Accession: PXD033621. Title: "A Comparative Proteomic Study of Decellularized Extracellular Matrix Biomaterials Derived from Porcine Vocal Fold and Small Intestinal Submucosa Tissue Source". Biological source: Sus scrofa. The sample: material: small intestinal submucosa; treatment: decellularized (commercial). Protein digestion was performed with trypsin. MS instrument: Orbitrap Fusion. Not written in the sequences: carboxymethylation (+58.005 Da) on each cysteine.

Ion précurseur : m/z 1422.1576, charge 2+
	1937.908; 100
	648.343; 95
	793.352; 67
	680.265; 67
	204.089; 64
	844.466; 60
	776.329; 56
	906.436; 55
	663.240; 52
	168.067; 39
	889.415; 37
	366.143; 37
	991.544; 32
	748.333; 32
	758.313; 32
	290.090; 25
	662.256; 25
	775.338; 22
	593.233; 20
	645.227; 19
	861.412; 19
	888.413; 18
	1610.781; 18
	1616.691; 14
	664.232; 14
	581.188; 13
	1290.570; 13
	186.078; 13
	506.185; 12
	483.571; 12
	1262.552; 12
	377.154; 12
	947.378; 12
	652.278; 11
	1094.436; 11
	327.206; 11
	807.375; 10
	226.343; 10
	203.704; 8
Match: SSEM(diox)NVLIPTEGGDFNEFPVPEQFK (40%) / something unlisted (60%)
Measured neutral mass: 2842.301 Da
Ions assigned:
648.343: y5
844.466: y7
991.544: y8
1610.781: y14
1937.908: y17
581.188: b5
680.265: b6
793.352: b7
906.436: b8
861.412: y15-H2O²⁺
662.256: b6-H2O
663.240: b6-NH3
775.338: b7-H2O
776.329: b7-NH3
888.413: b8-H2O
889.415: b8-NH3
327.206: int. NVL
377.154: int. M(diox)NV